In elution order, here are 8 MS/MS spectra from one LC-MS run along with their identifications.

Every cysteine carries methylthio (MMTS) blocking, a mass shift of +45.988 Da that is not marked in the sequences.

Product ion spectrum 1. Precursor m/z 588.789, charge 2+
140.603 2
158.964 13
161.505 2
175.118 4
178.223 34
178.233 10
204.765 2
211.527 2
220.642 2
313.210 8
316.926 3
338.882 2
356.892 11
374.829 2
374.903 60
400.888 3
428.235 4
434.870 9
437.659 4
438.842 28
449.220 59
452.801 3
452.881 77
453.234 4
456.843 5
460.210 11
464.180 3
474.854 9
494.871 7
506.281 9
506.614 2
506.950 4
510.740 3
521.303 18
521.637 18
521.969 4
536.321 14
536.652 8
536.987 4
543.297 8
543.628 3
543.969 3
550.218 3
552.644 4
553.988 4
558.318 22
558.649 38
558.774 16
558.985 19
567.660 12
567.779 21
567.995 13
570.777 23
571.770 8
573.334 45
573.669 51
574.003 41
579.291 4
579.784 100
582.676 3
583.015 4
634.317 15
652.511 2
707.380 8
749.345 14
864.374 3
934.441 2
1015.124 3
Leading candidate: RRDDGESVSR (confident)
Annotated peaks: 175.118 y1, 313.210 b2, 428.235 b3, 449.220 b8-H2O++, 510.740 y9++, 579.784 parent-H2O++, 634.317 y6, 749.345 y7, 864.374 y8

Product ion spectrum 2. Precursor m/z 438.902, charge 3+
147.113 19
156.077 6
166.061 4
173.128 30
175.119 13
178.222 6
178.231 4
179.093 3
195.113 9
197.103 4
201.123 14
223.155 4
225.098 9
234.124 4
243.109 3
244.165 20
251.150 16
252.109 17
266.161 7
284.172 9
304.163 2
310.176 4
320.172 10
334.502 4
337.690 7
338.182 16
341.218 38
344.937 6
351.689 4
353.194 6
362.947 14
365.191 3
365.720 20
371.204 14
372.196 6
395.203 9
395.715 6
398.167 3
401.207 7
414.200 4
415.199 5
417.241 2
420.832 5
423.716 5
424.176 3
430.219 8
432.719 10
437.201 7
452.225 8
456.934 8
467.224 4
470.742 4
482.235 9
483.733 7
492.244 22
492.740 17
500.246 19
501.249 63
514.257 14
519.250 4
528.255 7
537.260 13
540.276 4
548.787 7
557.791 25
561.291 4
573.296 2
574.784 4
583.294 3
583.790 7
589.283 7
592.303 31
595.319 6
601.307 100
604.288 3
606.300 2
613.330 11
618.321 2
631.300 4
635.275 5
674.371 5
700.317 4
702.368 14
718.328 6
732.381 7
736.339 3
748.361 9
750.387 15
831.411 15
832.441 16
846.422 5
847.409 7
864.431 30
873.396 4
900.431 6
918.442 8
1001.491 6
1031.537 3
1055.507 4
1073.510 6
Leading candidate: ISLHNHLESHK (confident)
Annotated peaks: 147.113 y1, 173.128 a2, 197.103 int SH-CO, 201.123 b2, 223.155 int LH-CO, 225.098 int SH, 251.150 int LH, 252.109 int HN, 266.161 y2-H2O, 284.172 y2, 320.172 int SLH-H2O, 334.502 y8+++, 338.182 int SLH, 351.689 b6++, 353.194 y3-H2O, 365.191 int LHN, 371.204 y3, 372.196 y9+++, 401.207 y10+++, 423.716 y7-H2O++, 432.719 y7++, 452.225 int SLHN, 467.224 int HLES, 482.235 y4-H2O, 492.244 y8-H2O++, 492.740 y8-NH3++, 500.246 y4, 501.249 y8++, 548.787 y9-H2O++, 557.791 y9++, 592.303 y10-H2O++, 595.319 y5-H2O, 601.307 y10++, 613.330 y5, 674.371 a6, 702.368 b6, 732.381 y6-H2O, 750.387 y6, 846.422 y7-H2O, 847.409 y7-NH3, 864.431 y7, 1001.491 y8

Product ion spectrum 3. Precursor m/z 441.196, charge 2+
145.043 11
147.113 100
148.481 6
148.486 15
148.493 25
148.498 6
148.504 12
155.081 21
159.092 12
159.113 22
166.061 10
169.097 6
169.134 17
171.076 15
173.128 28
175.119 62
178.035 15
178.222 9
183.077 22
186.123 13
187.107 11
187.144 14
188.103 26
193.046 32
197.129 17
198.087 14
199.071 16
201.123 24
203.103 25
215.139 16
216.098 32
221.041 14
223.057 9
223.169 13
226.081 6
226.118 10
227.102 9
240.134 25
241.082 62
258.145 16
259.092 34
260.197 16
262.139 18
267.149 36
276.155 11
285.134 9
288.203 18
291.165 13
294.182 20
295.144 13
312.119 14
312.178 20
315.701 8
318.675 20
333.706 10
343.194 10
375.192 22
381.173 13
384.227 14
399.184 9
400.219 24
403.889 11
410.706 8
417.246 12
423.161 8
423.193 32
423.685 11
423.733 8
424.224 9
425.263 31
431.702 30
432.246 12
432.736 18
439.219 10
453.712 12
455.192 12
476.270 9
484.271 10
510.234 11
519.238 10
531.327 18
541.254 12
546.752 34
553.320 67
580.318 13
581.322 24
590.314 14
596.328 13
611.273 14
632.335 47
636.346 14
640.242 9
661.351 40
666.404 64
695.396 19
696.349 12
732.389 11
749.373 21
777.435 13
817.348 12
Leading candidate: CAANSEIK (probable)
Annotated peaks: 147.113 y1, 193.046 a2, 221.041 b2, 260.197 y2, 476.270 y4, 590.314 y5, 661.351 y6, 732.389 y7

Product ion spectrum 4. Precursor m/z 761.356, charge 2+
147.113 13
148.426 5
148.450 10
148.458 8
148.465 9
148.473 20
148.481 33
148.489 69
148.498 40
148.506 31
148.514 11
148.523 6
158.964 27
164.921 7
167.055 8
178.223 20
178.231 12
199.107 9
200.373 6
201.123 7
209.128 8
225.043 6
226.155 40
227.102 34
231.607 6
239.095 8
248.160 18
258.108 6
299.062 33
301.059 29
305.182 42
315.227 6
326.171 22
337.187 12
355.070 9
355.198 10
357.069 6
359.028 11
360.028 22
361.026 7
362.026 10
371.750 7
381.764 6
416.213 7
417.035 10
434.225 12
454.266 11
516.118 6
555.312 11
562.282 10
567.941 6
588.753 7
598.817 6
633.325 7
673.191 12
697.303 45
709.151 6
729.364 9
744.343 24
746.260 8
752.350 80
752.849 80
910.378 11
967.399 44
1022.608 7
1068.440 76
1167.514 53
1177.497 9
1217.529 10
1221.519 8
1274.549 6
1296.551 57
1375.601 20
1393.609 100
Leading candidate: KPEVTGCQAQEGTK (confident)
Annotated peaks: 147.113 y1, 199.107 int PE-CO, 201.123 int VT, 209.128 b2-NH3, 226.155 b2, 227.102 int PE, 248.160 y2, 258.108 int QE, 305.182 y3, 326.171 int PEV, 337.187 b3-H2O, 355.198 b3, 416.213 y4-H2O, 434.225 y4, 454.266 b4, 555.312 b5, 562.282 y5, 633.325 y6, 697.303 y13++, 752.350 parent-H2O++, 752.849 parent-NH3++, 910.378 y8, 967.399 y9, 1068.440 y10, 1167.514 y11, 1217.529 b11, 1274.549 b12, 1296.551 y12, 1375.601 b13, 1393.609 y13

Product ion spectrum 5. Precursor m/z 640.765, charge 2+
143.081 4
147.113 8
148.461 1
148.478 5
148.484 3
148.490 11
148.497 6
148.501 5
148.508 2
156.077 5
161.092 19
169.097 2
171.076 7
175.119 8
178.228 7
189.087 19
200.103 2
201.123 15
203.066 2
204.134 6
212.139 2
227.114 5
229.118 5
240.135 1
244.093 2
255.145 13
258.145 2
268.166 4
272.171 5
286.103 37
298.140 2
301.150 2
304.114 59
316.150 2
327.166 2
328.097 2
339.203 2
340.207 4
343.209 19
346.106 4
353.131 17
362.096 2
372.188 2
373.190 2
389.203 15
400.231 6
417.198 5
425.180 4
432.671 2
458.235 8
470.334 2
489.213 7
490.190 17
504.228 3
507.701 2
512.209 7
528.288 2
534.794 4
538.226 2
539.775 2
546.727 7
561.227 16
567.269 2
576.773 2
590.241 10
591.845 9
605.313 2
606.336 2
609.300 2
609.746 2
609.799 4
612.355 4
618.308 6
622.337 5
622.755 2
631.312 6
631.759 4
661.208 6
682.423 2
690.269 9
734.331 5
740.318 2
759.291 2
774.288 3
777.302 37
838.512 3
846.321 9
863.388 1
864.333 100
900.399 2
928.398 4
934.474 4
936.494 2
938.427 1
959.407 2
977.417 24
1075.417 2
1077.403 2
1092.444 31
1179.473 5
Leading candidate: TSDLSSEAHCGK (confident)
Annotated peaks: 147.113 y1, 161.092 a2, 171.076 b2-H2O, 189.087 b2, 201.123 int LS, 203.066 int SD, 204.134 y2, 229.118 int DL, 286.103 b3-H2O, 298.140 int SDL-H2O, 304.114 b3, 316.150 int SDL, 353.131 y3, 389.203 a4, 417.198 b4, 425.180 int SEAH, 432.671 y8++, 489.213 y9++, 490.190 y4, 504.228 b5, 546.727 y10++, 561.227 y5, 590.241 y11++, 631.759 parent-H2O++, 690.269 y6, 759.291 y7-H2O, 777.302 y7, 846.321 y8-H2O, 864.333 y8, 928.398 b9, 959.407 y9-H2O, 977.417 y9, 1075.417 y10-NH3, 1077.403 b10, 1092.444 y10, 1179.473 y11

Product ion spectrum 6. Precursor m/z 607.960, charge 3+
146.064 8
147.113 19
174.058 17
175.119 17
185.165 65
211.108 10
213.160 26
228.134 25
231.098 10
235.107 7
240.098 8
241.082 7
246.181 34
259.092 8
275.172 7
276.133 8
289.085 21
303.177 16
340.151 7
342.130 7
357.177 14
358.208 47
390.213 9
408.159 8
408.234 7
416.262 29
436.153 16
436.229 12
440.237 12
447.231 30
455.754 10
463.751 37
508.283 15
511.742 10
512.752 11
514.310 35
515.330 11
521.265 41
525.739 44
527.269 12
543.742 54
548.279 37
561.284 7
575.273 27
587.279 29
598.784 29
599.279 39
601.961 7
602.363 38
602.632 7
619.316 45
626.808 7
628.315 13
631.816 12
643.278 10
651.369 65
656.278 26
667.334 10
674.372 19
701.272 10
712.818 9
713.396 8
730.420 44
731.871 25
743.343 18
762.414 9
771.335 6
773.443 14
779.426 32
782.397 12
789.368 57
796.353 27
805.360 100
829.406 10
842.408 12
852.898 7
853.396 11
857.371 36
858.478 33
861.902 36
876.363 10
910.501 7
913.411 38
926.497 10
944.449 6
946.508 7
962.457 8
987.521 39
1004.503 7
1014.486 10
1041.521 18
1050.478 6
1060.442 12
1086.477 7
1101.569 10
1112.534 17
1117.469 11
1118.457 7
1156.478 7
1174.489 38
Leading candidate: EETPLSHSVVDTSGAHR (probable)
Annotated peaks: 175.119 y1, 231.098 a2, 241.082 b2-H2O, 259.092 b2, 342.130 b3-H2O, 440.237 y4, 527.269 y5, 601.961 parent-H2O+++, 626.808 y12++, 628.315 y6, 731.871 y14++, 743.343 y7, 782.397 y15++, 842.408 y8, 962.457 b9-H2O
Likely interfering peptide: LNEQQSVLQR [z=2] - 228.134 b2, 303.177 y2, 357.177 b3, 416.262 y3, 515.330 y4, 602.363 y5, 730.420 y6, 858.478 y7, 987.521 y8, 1101.569 y9

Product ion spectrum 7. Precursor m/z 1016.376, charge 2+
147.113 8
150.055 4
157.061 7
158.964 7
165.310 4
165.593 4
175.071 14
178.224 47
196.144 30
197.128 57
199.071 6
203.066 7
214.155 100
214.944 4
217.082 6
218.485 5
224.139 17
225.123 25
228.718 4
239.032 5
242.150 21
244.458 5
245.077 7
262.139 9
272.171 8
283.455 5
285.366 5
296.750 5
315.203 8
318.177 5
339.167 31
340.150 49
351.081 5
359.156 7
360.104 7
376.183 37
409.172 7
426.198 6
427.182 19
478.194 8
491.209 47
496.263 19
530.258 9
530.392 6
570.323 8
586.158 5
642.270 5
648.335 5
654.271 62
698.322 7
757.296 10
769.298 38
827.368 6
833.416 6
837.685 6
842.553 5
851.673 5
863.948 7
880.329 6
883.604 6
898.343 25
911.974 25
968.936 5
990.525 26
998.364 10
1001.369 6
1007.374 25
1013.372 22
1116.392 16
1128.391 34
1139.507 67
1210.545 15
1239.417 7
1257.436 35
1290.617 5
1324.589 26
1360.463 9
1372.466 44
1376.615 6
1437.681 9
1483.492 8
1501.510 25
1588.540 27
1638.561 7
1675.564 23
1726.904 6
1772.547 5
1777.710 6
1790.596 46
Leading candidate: QIDSSEDEDDEDYDNDK (confident)
Annotated peaks: 147.113 y1, 157.061 int SS-H2O, 175.071 int SS, 199.071 int SE-H2O, 203.066 int DS, 214.155 a2, 217.082 int SE, 224.139 b2-H2O, 225.123 b2-NH3, 242.150 b2, 245.077 int ED, 262.139 y2, 339.167 b3-H2O, 340.150 b3-NH3, 359.156 y3-NH3, 360.104 int DED, 376.183 y3, 426.198 b4-H2O, 427.182 b4-NH3, 491.209 y4, 642.270 b6-H2O, 654.271 y5, 757.296 b7-H2O, 769.298 y6, 880.329 y7-H2O, 898.343 y7, 1001.369 b9-H2O, 1007.374 parent-H2O++, 1013.372 y8, 1116.392 b10-H2O, 1128.391 y9, 1239.417 y10-H2O, 1257.436 y10, 1360.463 b12-H2O, 1372.466 y11, 1483.492 y12-H2O, 1501.510 y12, 1588.540 y13, 1638.561 b14-H2O, 1675.564 y14, 1790.596 y15

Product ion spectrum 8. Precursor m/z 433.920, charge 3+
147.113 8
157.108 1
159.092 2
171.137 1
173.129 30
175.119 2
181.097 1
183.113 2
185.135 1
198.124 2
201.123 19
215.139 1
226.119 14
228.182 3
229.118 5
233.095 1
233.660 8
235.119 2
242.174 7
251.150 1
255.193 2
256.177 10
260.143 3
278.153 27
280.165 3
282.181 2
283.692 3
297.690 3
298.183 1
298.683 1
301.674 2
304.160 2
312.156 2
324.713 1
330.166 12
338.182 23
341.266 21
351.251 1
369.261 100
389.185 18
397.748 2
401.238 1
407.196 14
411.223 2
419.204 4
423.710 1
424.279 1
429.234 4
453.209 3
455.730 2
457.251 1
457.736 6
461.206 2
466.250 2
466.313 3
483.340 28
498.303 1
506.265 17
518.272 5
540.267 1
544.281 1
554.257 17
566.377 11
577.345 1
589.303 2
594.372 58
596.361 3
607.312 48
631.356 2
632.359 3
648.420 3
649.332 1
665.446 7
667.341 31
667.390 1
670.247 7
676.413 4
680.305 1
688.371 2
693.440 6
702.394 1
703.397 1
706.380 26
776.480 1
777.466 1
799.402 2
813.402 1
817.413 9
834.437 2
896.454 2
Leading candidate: RVIPQVTVEMK (confident)
Annotated peaks: 147.113 y1, 173.129 int VT-CO, 183.113 int VT-H2O, 185.135 b3++, 198.124 int PQ-CO, 201.123 int VT, 226.119 int PQ, 228.182 a2, 229.118 int VE, 233.660 b4++, 256.177 b2, 260.143 y2-H2O, 278.153 y2, 297.690 b5++, 304.160 y5++, 312.156 int TVE-H2O, 330.166 int TVE, 341.266 a3, 351.251 b3-H2O, 369.261 b3, 389.185 y3-H2O, 397.748 b7++, 407.196 y3, 429.234 int VTVE, 457.736 y8-NH3++, 461.206 int TVEM, 466.250 y8++, 466.313 b4, 506.265 y4, 566.377 a5, 577.345 b5-NH3, 589.303 y5-H2O, 594.372 b5, 607.312 y5, 665.446 a6, 676.413 b6-NH3, 688.371 y6-H2O, 693.440 b6, 706.380 y6, 776.480 b7-H2O, 777.466 b7-NH3, 817.413 y7-NH3, 834.437 y7
Likely interfering peptide: RFDVLAPHLTK [z=3] - 419.204 b3, 498.303 y4, 518.272 b4, 631.356 b5, 702.394 b6

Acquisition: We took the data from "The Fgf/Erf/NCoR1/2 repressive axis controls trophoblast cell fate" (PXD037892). Species sampled: Mus musculus. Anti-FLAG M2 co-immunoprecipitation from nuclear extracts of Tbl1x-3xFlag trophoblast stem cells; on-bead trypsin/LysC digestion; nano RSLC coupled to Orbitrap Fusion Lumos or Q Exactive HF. Conditions of this sample: strain: TSGFP trophoblast stem cell line; material: trophoblast stem cells; genotype: Tbl1x-3xFlag overexpression; treatment: PD0325901; dose: 3 µM; extract: anti-FLAG co-immunoprecipitation of nuclear extract, on-bead digest; method: Orbitrap Fusion Lumos. Proteins were subjected to digestion with trypsin. Which fragmentation method? HCD.